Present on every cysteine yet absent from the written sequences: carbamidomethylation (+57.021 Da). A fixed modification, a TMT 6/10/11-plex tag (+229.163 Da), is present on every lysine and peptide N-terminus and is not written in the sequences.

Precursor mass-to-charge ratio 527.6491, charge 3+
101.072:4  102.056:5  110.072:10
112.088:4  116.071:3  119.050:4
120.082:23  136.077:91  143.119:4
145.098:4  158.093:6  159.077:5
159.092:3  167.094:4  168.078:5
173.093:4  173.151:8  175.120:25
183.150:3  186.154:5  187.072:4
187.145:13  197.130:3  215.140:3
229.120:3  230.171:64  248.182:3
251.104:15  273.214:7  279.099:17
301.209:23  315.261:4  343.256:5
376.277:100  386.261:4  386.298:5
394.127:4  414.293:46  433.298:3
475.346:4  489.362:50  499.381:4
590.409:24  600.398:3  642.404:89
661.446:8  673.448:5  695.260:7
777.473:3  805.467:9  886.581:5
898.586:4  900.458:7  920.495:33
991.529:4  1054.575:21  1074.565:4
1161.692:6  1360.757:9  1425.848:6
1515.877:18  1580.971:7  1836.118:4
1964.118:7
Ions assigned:
y(1): 376.277
y(2): 489.362
y(3): 590.409
y(4): 661.446
y(7): 1054.575
b(1): 301.209
b(2): 414.293
b(4): 642.404
b(5): 805.467
b(6): 920.495
b(7): 991.529
b(8)-H2O: 1074.565
a(1): 273.214
a(2): 386.298
a(3): 499.381
a(5): 777.473
internal AT-CO: 145.098
internal DA-CO: 159.077
internal AT: 173.093
internal DA: 187.072
internal TL-CO: 187.145
internal TL-H2O: 197.130
internal TL: 215.140
internal ID: 229.120
internal DY-CO: 251.104
internal DY: 279.099
internal DYD: 394.127
imm. Y: 136.077
whole tag: 230.171
Top candidate: ALIDYDATLK
Reliability: confident, 99%
PTMs: only the fixed ones; Formula: C67[13C]8H123N13[15N]2O21; Precursor error: +1.7 ppm; Intensity explained: 74%; Bond coverage: 9 of 9; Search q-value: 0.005; Observed mass: 1579.925 Da

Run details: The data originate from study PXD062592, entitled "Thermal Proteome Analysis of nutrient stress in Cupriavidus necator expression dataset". Biological source: Cupriavidus necator H16. Experimental condition: strain: H16; material: cells. Proteolytic enzyme: trypsin. The mass spectrometer used for acquisition was Q Exactive. Fragment peaks have been charge-reduced to 1+ wherever their charge could be determined.